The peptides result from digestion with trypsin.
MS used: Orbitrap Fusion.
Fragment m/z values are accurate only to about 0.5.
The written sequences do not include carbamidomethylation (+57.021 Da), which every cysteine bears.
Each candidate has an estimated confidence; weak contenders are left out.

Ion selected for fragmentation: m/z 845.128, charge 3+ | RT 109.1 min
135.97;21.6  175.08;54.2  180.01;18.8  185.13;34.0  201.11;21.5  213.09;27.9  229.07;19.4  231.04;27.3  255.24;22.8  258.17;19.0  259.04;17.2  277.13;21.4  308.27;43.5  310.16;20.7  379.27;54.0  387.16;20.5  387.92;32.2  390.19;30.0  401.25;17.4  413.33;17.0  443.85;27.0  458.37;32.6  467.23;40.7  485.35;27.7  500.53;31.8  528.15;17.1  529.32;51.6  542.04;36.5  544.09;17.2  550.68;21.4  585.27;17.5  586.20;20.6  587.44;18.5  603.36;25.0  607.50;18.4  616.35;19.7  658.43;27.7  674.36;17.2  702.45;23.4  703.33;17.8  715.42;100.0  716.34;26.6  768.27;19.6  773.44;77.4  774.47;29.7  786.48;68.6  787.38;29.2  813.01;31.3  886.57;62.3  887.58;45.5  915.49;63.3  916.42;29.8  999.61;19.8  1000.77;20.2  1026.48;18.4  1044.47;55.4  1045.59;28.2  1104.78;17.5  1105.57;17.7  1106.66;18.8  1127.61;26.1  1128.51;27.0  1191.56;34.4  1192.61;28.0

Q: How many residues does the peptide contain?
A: Number of residues: 24.

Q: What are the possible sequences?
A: VAHAPLLALLTELM[Oxidation]EEAGEAGLLR (99%)

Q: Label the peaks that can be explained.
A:
175.08: y1+
201.11: y3++
308.27: b3+
379.27: b4+
387.16: b8++
401.25: y3+
443.85: b9++
458.37: y4+
500.53: b10++
529.32: y5+
658.43: y6+
702.45: b7+
715.42: y7+
716.34: y7+ M+1
773.44: b8+
774.47: b8+ M+1
786.48: y8+
787.38: y8+ M+1
886.57: b9+
887.58: b9+ M+1
915.49: y9+
999.61: b10+
1026.48: y10-H2O+
1044.47: y10+
1045.59: y10+ M+1
1104.78: y21-H2O++
1191.56: y11+
1192.61: y11+ M+1

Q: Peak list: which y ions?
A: y1, y3, y4, y5, y6, y7, y8, y9, y10 and y11.

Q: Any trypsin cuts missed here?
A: There are none.